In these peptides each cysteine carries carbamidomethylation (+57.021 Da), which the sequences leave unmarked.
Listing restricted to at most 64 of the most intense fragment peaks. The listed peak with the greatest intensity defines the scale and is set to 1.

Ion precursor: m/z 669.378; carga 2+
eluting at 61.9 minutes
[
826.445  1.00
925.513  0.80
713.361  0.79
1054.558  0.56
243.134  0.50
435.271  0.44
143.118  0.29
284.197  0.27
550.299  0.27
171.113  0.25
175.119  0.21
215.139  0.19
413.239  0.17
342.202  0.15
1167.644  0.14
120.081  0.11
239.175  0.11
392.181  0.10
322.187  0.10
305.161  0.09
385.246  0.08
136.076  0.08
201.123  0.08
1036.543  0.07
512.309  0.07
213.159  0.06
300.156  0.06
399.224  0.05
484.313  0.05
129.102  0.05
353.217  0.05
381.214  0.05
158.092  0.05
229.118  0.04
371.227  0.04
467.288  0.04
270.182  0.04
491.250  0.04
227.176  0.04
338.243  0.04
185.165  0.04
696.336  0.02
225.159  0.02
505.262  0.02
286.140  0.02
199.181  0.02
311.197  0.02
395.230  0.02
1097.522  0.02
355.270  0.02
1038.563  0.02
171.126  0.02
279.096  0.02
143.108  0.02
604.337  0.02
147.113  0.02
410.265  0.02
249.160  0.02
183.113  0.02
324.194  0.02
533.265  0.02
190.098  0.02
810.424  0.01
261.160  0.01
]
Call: GLLEVLYDIFR, probability 0.99
Neutral mass: 1336.741 Da
What each peak is: y1 175.119; y2 322.187; y3 435.271; y4 550.299; y5 713.361; y6 826.445; y7 925.513; y8 1054.558; y9 1167.644; b2 171.113; b3 284.197; b4 413.239; b5 512.309; y1-NH3 158.092; y2-NH3 305.161; y5-NH3 696.336; y8-H2O 1036.543; b4-H2O 395.230; a2 143.118; a4 385.246; a5 484.313; internal VL-CO 185.165; internal LL-CO 199.181; internal EV-CO 201.123; internal VL 213.159; internal LE-CO 215.139; internal LL 227.176; internal EV 229.118; internal LE 243.134; internal IF 261.160; internal YD 279.096; internal LEV-H2O 324.194; internal LEV 342.202; internal LYD 392.181; internal VLYD 491.250; internal EVLY 505.262; immonium F 120.081; immonium Y 136.076

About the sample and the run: Derived from Homo sapiens. Cleaved with trypsin. Fragmentation = HCD.